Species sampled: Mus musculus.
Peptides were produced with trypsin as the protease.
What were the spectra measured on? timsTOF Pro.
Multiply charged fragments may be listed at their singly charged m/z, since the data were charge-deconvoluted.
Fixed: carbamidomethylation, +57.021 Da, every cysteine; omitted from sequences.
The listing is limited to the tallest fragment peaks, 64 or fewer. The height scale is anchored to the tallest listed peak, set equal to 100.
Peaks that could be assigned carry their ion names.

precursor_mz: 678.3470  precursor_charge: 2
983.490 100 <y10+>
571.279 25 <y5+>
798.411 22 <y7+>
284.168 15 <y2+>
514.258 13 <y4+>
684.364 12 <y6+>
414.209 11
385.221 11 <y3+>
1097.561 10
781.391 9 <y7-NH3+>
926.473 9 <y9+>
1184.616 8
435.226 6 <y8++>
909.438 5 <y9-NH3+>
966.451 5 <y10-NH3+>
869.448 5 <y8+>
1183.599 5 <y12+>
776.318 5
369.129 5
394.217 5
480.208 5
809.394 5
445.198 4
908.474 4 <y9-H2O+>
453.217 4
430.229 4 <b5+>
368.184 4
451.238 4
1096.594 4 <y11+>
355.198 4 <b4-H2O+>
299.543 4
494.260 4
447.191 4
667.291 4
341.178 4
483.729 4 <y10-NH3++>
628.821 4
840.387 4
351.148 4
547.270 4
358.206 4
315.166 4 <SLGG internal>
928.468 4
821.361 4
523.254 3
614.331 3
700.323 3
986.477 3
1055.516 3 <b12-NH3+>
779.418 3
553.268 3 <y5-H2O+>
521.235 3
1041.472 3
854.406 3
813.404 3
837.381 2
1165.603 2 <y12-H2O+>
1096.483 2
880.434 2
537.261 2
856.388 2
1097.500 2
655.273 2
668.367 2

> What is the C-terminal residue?
K, that is, lysine.

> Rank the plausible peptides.
1. TASLGGANLGETHK 99%

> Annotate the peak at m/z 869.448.
Identity of m/z 869.448: y8+ - the last 8 residues (ANLGETHK), charge 1+.